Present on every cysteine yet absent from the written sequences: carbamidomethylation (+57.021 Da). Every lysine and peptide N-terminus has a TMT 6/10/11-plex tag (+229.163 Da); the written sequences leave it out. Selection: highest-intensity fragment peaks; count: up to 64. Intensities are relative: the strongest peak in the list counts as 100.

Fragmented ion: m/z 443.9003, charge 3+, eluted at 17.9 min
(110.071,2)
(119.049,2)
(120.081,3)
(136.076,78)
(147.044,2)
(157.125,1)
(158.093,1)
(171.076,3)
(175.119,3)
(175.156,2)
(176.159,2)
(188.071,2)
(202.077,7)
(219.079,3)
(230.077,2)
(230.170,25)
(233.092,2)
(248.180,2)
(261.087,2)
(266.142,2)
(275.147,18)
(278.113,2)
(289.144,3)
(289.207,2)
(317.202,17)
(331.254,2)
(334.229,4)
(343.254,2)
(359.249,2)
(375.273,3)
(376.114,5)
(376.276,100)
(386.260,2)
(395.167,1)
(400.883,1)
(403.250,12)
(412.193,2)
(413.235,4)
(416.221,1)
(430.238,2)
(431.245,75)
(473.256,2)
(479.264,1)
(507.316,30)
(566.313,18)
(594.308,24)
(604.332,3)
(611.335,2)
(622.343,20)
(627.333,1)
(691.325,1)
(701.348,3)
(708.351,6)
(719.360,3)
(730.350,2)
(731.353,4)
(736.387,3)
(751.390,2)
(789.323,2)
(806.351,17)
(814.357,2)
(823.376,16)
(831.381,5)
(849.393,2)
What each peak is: 136.076 immonium Y; 230.077 ND internal; 230.170 whole tag; 278.113 NY internal; 289.207 a1; 317.202 b1; 359.249 y1-NH3; 376.276 y1; 403.250 a2; 413.235 b2-H2O; 431.245 b2; 507.316 y2; 566.313 a3; 594.308 b3; 604.332 y3-H2O; 622.343 y3; 691.325 b4-NH3; 708.351 b4; 719.360 y4-NH3; 736.387 y4; 806.351 b5-NH3; 823.376 b5
Best candidate: SNYNDMK
Confidence: confident
PTMs: only the fixed ones
Elemental formula: C51[13C]8H94N12[15N]2O18S
Calculated mass: 1328.6800 Da
Intensity explained: 80%
Bonds covered: 6 of 6
Precursor neutral mass: 1328.679 Da
Order not shown by the fragments: none

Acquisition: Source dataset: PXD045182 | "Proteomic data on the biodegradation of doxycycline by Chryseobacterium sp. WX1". Material from Chryseobacterium sp. P567 was analysed. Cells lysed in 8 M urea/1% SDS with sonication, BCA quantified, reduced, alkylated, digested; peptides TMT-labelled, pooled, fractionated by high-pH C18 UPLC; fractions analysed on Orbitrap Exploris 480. Sample details: strain: WX1; material: cells; time: 24 h; medium: doxycycline degradation medium. Proteolytic enzyme: trypsin. Fragmentation was carried out by HCD, with Orbitrap Exploris 480 as the instrument.